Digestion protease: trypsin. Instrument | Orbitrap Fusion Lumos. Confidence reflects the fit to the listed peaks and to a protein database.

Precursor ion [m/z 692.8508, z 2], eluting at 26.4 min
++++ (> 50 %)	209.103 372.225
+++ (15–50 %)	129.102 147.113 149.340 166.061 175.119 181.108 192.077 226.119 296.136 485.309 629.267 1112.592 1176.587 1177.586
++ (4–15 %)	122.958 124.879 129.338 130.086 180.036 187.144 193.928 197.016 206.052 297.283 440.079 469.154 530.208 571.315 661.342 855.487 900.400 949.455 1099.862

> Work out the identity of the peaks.
ion	m/z
y1	147.11
y3	372.23
y4	485.31
y8	855.49
y11	1176.59
b2	209.10
b3	296.14
b5	530.21
b6	629.27
b9	900.40
y1-H2O	129.10
y1-NH3	130.09
y11-CH4SO	1112.59
a2	181.11
internal PQ	226.12
y11 13C	1177.59

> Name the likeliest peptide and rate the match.
AHSSM(+15.99)VGVN(+0.98)LPQK
How sure: 98%
Other possibilities: -